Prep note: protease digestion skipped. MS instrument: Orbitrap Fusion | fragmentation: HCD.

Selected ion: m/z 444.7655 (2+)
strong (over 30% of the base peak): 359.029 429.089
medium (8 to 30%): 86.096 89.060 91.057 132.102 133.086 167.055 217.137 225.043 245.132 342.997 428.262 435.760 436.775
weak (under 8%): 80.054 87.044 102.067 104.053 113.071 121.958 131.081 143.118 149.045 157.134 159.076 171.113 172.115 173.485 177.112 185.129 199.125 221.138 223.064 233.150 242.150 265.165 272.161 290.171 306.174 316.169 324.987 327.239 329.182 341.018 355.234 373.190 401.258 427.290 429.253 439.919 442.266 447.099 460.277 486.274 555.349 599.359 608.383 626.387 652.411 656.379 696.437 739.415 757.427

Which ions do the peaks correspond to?
y1 132.102 | y2 233.150 | y3 290.171 | y5 460.277 | b2 245.132 | b3 316.169 | b4 429.253 | b5 486.274 | b6 599.359 | b7 656.379 | b8 757.427 | y3-H2O 272.161 | y5-H2O 442.266 | y6-H2O 555.349 | y7-H2O 626.387 | b8-H2O 739.415 | a2 217.137 | a4 401.258 | p-H2O²⁺ 435.760 | int AIG 242.150 | int GIGT 329.182 | int LAIG 355.234 | imm(L/I) 86.096 | imm(M) 104.053

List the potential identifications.
MLAIGIGTL [secure]